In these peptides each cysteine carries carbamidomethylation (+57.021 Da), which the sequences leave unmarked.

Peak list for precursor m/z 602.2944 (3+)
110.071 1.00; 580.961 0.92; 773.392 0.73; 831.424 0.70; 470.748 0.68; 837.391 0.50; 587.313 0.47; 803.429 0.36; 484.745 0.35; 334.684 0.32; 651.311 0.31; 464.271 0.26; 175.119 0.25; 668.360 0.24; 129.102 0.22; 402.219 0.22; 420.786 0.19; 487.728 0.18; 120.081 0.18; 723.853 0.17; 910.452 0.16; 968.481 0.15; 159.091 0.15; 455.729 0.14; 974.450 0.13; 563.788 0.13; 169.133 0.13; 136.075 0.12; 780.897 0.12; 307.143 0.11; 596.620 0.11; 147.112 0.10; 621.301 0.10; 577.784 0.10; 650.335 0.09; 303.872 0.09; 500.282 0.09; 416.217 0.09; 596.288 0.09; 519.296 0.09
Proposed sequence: RVAHFGYHWSLM[+15.9949]ER
Conf.: 99%
Next best: none
Modified residues: oxidation on M12
Formula: C82H117N25O20S
Monoisotopic mass: 1803.8627 Da
Precursor error: -0.8 ppm
Intensity explained: 78%
Bond coverage: 7 of 13
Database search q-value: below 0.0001
Neutral mass: 1803.861 Da
Residues whose order the peaks leave open: R1-H4, F5-G6, L11-E13
Ions assigned:
ion	m/z
H immonium	110.071
b2-17^2	120.081
Y immonium	136.075
W immonium	159.091
y1	175.119
b6^2	334.684
b7^2	416.217
y7-64^2	455.729
b4	464.271
b8^2	484.745
y7^2	487.728
y4-64	500.282
b9^2	577.784
prec-64^3	580.961
y5-64	587.313
prec-18^3	596.288
prec-17^3	596.620
b10^2	621.301
y5	651.311
b6	668.360
y6-64	773.392
a7	803.429
b7	831.424
y6	837.391
y7-64	910.452
b8	968.481
y7	974.450

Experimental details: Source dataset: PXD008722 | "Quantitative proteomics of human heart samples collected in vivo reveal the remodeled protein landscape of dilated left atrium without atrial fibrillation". Sampled organism(s): Homo sapiens. Experimental condition: material: right atrium biopsy; clinical group: mitral valve regurgitation; fraction: 5. The digesting enzyme was trypsin. Tandem mass spectra were obtained on Q Exactive by means of HCD fragmentation.